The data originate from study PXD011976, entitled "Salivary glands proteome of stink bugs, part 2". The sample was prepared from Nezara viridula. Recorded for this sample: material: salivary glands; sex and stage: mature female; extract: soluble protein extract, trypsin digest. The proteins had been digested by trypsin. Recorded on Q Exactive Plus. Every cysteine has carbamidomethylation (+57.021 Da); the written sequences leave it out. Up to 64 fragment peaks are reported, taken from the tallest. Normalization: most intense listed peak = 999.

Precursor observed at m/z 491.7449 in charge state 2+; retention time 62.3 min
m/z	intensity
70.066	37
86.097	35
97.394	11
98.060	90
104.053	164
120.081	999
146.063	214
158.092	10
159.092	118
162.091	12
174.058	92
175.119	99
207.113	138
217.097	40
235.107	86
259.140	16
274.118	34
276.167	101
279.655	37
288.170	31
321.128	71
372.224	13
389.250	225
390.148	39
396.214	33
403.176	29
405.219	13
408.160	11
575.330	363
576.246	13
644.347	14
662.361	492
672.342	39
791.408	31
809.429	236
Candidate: [Acetyl]-MFSWLTR 99%
PTMs: acetylation on the N-terminus
Calculated mass: 981.4742 Da
Explained intensity: 93%
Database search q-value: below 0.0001
Stretches of unproven order: none
Identified fragments:
120.081: imm. F
662.361: y5
575.330: y4
809.429: y6
389.250: y3
146.063: a1
104.053: imm. M
207.113: internal FS-CO
159.092: imm. W
276.167: y2
175.119: y1
174.058: b1
235.107: internal FS
321.128: b2
217.097: internal FS-H2O
390.148: b3-H2O
279.655: y4-NH3++
86.097: imm. L/I
274.118: internal SW
396.214: y6-H2O++
288.170: y4++
259.140: y2-NH3
644.347: y5-H2O
372.224: y3-NH3
405.219: y6++
408.160: b3
158.092: y1-NH3